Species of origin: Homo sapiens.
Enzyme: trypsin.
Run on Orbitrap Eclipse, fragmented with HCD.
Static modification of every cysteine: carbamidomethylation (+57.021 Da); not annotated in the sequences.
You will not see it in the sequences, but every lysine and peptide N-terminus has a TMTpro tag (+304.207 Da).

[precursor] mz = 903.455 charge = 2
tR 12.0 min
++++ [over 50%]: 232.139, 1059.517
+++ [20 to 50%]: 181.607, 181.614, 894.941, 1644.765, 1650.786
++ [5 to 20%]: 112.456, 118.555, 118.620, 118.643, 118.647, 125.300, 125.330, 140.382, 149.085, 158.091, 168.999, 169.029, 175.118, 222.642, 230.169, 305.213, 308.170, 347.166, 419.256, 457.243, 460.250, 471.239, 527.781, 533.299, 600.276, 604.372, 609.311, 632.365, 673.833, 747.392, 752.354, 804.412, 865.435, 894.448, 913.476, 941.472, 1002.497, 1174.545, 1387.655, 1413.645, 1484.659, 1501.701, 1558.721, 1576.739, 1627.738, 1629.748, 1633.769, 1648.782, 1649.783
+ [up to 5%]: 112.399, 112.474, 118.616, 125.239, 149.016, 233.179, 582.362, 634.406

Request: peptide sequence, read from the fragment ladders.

The precursor has m/z 903.455 and charge 2+, which gives a neutral mass of 1804.895 Da.

y series read C-terminus first; origin at water plus a proton (19.018):
y1 175.118: +156.100 = R
y2 232.139: +57.021 = G
y3 347.166: +115.027 = D
y4 460.250: +113.084 = L/I
y6 752.354: +292.104 = a mass that would fit E + Y
y7 865.435: +113.081 = L/I
y8 1002.497: +137.062 = H
y9 1059.517: +57.020 = G
y10 1174.545: +115.028 = D
y12 1387.655: +213.110 = a mass that would fit G + R, or N + V
Last y -> MH+ (whole peptide): 418.25 = N with the terminal +304.21

b series | from N-terminus | start H+ (1.007):
b1 419.256: +418.249 = N with the terminal +304.21
b2 533.299: +114.043 = N
b3 632.365: +99.066 = V
b4 747.392: +115.027 = D
b5 804.412: +57.020 = G
b6 941.472: +137.060 = H

Partial sequence: NNVDGHL[292.104]LDGR. Any L could be I.

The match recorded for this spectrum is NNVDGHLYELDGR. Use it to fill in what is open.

292.104 Da is YE, whose residues add up to 292.106.
The whole peptide comes to 1804.903 Da, against 1804.895 measured.

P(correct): 99%
What each peak is: 158.091 (y1-NH3), 175.118 (y1), 232.139 (y2), 305.213 (cleaved tag), 308.170 (int. GHL), 347.166 (y3), 419.256 (b1), 460.250 (y4), 471.239 (b6++), 527.781 (b7++), 533.299 (b2), 604.372 (a3), 609.311 (b8++), 632.365 (b3), 673.833 (b9++), 747.392 (b4), 752.354 (y6), 804.412 (b5), 865.435 (y7), 894.448 (p-H2O++), 894.941 (p-NH3++), 913.476 (a6), 941.472 (b6), 1002.497 (y8), 1059.517 (y9), 1174.545 (y10), 1387.655 (y12)